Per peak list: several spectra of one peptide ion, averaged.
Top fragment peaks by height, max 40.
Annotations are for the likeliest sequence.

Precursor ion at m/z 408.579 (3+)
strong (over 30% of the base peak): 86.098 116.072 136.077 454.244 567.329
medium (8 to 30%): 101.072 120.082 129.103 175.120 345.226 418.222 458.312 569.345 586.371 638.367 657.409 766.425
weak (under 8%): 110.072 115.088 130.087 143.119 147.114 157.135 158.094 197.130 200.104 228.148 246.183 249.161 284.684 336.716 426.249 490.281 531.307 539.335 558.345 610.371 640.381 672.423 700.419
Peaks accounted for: [(86.098, "L/I immonium"), (101.072, "Q immonium"), (158.094, "y1-NH3"), (175.120, "y1"), (200.104, "int AQ"), (228.148, "b2"), (345.226, "y3"), (426.249, "a4"), (454.244, "b4"), (458.312, "y4"), (490.281, "y9-NH3++"), (539.335, "a5"), (567.329, "b5"), (569.345, "y5-NH3"), (586.371, "y5"), (610.371, "a6"), (638.367, "b6"), (640.381, "y6-NH3"), (657.409, "y6"), (766.425, "b7")]
Shortlist:
1) RAPEIAQLGLR: 0.99
Monoisotopic mass: 1222.7146 Da
Backbone bonds with an ion: 7 of 10
Stretches of unproven order: R1-A2, P3-E4, G9-L10

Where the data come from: The material is from Escherichia coli. MS2 fragmentation method: HCD.